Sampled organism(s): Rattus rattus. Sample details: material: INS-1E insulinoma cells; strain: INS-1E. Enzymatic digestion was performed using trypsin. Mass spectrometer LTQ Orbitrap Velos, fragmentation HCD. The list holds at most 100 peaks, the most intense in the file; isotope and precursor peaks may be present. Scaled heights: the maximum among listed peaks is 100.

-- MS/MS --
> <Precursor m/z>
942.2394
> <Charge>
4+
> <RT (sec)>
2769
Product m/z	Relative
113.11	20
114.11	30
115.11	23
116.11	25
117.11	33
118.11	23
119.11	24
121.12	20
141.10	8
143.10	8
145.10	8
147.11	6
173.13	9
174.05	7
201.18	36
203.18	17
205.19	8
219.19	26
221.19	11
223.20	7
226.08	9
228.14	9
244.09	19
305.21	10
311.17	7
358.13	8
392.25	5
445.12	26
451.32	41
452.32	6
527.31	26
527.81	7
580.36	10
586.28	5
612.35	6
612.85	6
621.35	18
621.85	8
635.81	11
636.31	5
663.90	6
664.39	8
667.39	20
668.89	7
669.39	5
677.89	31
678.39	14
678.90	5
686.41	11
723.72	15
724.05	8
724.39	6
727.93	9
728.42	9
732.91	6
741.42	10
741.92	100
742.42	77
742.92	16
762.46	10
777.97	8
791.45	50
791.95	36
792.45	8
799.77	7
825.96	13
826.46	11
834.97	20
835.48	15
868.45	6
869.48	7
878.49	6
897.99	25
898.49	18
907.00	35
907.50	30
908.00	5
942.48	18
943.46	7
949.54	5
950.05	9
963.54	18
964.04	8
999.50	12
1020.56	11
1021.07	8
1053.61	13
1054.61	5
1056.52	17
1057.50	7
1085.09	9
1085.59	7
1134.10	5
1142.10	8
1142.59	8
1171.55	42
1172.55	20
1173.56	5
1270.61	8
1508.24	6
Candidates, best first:
1) [iTRAQ8plex]-SGK[iTRAQ8plex]GDSTLQVSSGLNENITVNGGGW[Dioxidation]SEK[iTRAQ8plex] - 85%
2) something unlisted - 15%
Modified residues: an iTRAQ 8-plex tag on the N-terminus, an iTRAQ 8-plex tag on K3, dioxidation on W25 and an iTRAQ 8-plex tag on K28 | Elemental formula: C138[13C]21H261N44[15N]3O57 | Calculated monoisotopic mass: 3764.9585 Da | Precursor error: -8.0 ppm
Peak annotations: 451.32 y1 +K[iTRAQ8plex], 580.36 y2 +E, 667.39 y3 +S, 999.50 y6 +GGW[Dioxidation], 1056.52 y7 +G, 392.25 b1 +[iTRAQ8plex]-S, 1053.61 b5, 527.31 b5^2, 621.35 b7^2 +ST, 677.89 b8^2 +L, 741.92 b9^2 +Q, 791.45 b10^2 +V, 834.97 b11^2 +S, 878.49 b12^2 +S, 907.00 b13^2 +G, 963.54 b14^2 +L, 1020.56 b15^2 +N, 1142.10 b17^2 +EN, 612.35 b7-H2O^2, 668.89 b8-H2O^2, 732.91 b9-H2O^2, 825.96 b11-H2O^2, 869.48 b12-H2O^2, 897.99 b13-H2O^2, 226.08 int NE-H2O, 228.14 int QV, 244.09 int NE, 358.13 int NEN, 305.21 intact tag, 113.11 tag reporter, 114.11 tag reporter, 115.11 tag reporter, 116.11 tag reporter, 117.11 tag reporter, 118.11 tag reporter, 119.11 tag reporter, 121.12 tag reporter, 452.32 y1 isotope, 527.81 b5^2 isotope, 612.85 b7-H2O^2 isotope, 621.85 b7^2 isotope, 669.39 b8-H2O^2 isotope, 678.39 b8^2 isotope, 678.90 b8^2 2nd isotope, 742.42 b9^2 isotope, 742.92 b9^2 2nd isotope, 791.95 b10^2 isotope, 792.45 b10^2 2nd isotope, 826.46 b11-H2O^2 isotope, 835.48 b11^2 isotope, 898.49 b13-H2O^2 isotope, 907.50 b13^2 isotope, 908.00 b13^2 2nd isotope, 964.04 b14^2 isotope, 1021.07 b15^2 isotope, 1054.61 b5 isotope, 1142.59 b17^2 isotope